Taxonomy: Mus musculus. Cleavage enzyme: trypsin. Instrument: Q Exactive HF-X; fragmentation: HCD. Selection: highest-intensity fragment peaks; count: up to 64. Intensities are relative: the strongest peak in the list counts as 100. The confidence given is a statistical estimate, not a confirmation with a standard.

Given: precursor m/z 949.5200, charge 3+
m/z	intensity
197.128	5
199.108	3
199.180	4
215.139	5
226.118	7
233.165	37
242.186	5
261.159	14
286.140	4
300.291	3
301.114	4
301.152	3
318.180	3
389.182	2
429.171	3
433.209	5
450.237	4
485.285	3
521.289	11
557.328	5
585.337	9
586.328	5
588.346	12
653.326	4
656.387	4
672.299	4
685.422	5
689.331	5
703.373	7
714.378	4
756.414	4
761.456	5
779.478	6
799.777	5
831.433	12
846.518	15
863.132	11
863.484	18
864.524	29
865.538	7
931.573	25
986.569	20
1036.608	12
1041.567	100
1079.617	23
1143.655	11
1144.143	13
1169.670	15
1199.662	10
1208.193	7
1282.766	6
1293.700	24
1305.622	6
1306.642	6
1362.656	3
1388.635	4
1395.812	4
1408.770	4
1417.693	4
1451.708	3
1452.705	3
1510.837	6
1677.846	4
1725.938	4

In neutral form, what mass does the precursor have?
Take the m/z, subtract 1.00728, multiply what remains by 3, and you get 2845.538 Da.

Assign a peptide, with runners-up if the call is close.
- FLGDQQSVFVSKDLLKPIQDVNSLR (firm)

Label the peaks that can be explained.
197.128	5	?
199.108	3	?
199.180	4	?
215.139	5	?
226.118	7	?
233.165	37	a2
242.186	5	internal-LK
261.159	14	b2
286.140	4	internal-LGD
300.291	3	?
301.114	4	internal-GDQ
301.152	3	internal-VNS
318.180	3	b3
389.182	2	?
429.171	3	internal-GDQQ
433.209	5	b4
450.237	4	?
485.285	3	?
521.289	11	y9++
557.328	5	?
585.337	9	y10++
586.328	5	?
588.346	12	y5
653.326	4	?
656.387	4	?
672.299	4	b6-NH3
685.422	5	?
689.331	5	b6
703.373	7	y6
714.378	4	?
756.414	4	?
761.456	5	?
779.478	6	?
799.777	5	?
831.433	12	y7
846.518	15	?
863.132	11	?
863.484	18	y15++
864.524	29	?
865.538	7	?
931.573	25	?
986.569	20	y17++
1036.608	12	?
1041.567	100	y9
1079.617	23	y19++
1143.655	11	y20++
1144.143	13	?
1169.670	15	y10
1199.662	10	?
1208.193	7	?
1282.766	6	y11
1293.700	24	y23++
1305.622	6	?
1306.642	6	?
1362.656	3	?
1388.635	4	?
1395.812	4	y12
1408.770	4	?
1417.693	4	?
1451.708	3	b13
1452.705	3	b13 13C
1510.837	6	y13
1677.846	4	?
1725.938	4	?

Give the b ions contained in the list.
b2, b3, b4, b6 and b13.

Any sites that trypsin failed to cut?
The missed-cleavage count is 1, with no cut after K12.

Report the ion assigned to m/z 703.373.
It is y6 at m/z 703.373: the last 6 residues (DVNSLR), charge 1+.

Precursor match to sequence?
The calculated m/z equals 949.5185; accordingly, the error equals +1.5 ppm.